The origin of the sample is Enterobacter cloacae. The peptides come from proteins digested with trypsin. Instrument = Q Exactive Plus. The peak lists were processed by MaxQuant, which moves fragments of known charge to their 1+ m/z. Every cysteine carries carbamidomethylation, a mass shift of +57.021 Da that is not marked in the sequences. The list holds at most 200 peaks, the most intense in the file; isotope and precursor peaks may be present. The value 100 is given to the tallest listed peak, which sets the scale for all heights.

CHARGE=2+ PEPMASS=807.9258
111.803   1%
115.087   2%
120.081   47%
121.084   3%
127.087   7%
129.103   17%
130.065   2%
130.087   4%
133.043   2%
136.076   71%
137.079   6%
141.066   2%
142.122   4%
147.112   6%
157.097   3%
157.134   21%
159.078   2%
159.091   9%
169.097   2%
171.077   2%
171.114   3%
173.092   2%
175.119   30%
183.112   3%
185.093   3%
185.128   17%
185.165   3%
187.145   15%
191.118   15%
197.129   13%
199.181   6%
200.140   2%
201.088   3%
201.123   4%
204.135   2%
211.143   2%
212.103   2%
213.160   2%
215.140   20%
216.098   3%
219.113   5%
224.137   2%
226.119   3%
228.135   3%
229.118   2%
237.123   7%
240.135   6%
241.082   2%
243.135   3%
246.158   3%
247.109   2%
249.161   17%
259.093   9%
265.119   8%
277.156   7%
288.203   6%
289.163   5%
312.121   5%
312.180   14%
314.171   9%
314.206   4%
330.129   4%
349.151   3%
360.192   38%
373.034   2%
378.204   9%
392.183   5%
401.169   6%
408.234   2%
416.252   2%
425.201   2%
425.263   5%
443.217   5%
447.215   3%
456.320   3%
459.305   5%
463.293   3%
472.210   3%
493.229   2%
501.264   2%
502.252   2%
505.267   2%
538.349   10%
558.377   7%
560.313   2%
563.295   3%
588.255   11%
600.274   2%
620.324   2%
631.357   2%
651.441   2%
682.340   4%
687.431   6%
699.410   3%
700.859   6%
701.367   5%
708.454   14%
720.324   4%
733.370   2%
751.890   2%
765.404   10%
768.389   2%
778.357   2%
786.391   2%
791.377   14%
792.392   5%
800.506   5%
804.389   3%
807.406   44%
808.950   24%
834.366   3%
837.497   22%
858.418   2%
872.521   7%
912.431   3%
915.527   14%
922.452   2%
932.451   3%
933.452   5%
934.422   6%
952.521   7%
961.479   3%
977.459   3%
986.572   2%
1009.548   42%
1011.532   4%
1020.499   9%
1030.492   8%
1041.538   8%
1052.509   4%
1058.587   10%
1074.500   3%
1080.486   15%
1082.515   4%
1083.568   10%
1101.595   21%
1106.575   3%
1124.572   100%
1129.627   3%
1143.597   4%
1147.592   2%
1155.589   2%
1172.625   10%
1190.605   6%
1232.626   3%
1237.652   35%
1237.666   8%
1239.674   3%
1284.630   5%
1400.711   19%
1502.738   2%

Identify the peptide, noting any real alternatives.
* ITYIDGDEGILLHR	very strong, 99%

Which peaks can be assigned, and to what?
136.08 imm(Y), 137.08 imm(Y) iso1, 171.11 internal GI, 175.12 y1, 187.15 a2, 197.13 b2-H2O, 201.12 internal ID-CO, 215.14 b2, 229.12 internal ID, 237.12 internal TY-CO, 247.11 internal TY-H2O, 249.16 internal YI-CO, 265.12 internal TY, 277.16 internal YI, 312.18 y2, 360.19 b3-H2O, 378.20 b3, 392.18 internal YID, 401.17 internal IDGD, 408.23 y3-NH3, 425.26 y3, 493.23 internal TYID, 538.35 y4, 651.44 y5, 700.86 y12²⁺, 701.37 y12²⁺ iso1, 708.45 y6, 778.36 b7, 837.50 y7, 952.52 y8, 1009.55 y9, 1106.58 y10-H2O, 1124.57 y10, 1190.61 b11, 1237.65 y11, 1400.71 y12

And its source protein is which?
Citrate synthase (gltA, A0A144D991), residues 57 to 70; number of other genes with the same peptide: 5.